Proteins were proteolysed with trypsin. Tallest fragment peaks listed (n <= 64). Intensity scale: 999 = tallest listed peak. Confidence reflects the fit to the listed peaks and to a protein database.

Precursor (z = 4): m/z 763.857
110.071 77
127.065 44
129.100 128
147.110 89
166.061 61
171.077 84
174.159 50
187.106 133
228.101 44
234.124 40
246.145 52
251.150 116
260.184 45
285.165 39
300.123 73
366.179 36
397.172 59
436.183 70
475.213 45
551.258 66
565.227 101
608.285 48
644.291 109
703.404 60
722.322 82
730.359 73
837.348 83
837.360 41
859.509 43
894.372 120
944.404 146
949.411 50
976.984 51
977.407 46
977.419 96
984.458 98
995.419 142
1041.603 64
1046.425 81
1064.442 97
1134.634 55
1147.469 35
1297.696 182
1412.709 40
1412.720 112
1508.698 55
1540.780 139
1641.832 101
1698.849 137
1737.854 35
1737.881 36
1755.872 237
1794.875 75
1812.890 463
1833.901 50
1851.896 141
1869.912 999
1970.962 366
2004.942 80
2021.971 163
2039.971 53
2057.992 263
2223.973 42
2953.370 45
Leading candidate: IHDGQGNDGTSTGGGGTQDYFQRPTSGTLK
Probability: 99%
Could also be: none
Molecular formula: C126H194N40O49 | Monoisotopic mass: 3051.3918 Da | Matched intensity: 65% | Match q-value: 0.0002 | Measured neutral mass: 3051.399 Da | Residues whose order the peaks leave open: I1-H2, G4-Q5, F21-Q22, P24-K30
Ion assignments: 110.07 [H immonium], 251.15 [b2], 285.17 [int(QR)], 366.18 [b3], 551.26 [b5], 608.29 [b6], 703.40 [y7], 722.32 [b7], 837.35 [b8], 859.51 [y8], 894.37 [b9], 976.98 [y19-H2O(2+)], 977.41 [b10-H2O], 995.42 [b10], 1064.44 [b11-H2O], 1134.63 [y10], 1297.70 [y11], 1412.72 [y12], 1540.78 [y13], 1641.83 [y14], 1698.85 [y15], 1737.85 [y16-H2O], 1755.87 [y16], 1794.88 [y17-H2O], 1812.89 [y17], 1851.90 [y18-H2O], 1869.91 [y18], 1970.96 [y19], 2039.97 [y20-H2O], 2057.99 [y20]